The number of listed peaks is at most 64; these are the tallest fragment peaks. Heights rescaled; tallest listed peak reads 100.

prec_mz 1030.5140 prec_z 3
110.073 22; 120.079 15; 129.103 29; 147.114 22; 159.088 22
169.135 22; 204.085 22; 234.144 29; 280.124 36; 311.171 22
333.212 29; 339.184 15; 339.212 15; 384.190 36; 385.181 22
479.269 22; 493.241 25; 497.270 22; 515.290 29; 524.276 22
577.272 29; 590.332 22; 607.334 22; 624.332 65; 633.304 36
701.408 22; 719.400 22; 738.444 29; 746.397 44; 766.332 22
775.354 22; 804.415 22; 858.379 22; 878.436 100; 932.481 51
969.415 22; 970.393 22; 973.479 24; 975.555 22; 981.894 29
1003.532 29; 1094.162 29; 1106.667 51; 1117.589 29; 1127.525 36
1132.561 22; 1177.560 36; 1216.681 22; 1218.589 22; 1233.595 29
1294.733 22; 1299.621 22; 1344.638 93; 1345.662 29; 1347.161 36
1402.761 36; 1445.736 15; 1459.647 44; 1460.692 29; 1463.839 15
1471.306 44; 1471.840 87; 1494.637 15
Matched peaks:
ion	m/z
y1 +K	147.114
y2 +S	234.144
y3 +V	333.212
y7	746.397
y8 +W	932.481
y9 +A	1003.532
y10 +E	1132.561
y12 +PD	1344.638
y13 +D	1459.647
y20(2+)	1127.525
y22(2+) +IV	1233.595
y24(2+) +NI	1347.161
b6	624.332
b11	1117.589
b12 +V	1216.681
b13 +W	1402.761
y1-H2O	129.103
b3-H2O	280.124
b5-H2O	493.241
b7-H2O	719.400
internal PVN	311.171
imm H	110.073
Suggested sequence: (+42.01)-GTPVNIIVGSHVWVEDPDEAWIDGQVSK, 0.99
PTMs: acetylation on the N-terminus
Formula: C139H209N35O45
Mass error: +1.9 ppm
Explained intensity: 40%
Bond coverage: 15 of 27
Source protein: Myosin-9 like (CEY00_Acc16434, A0A2R6QJ76)
Position in protein: 1-28
Taxon: Actinidia chinensis
Residues the ladder does not order: G1-V4, N5-I6, I7-V8, G9-H11, V14-E15, P17-D18, I22-Q25

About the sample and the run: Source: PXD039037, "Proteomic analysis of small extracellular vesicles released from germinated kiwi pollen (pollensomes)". Sample origin: Actinidia chinensis. The proteins underwent trypsin digestion. The mass spectrometer was TripleTOF 6600.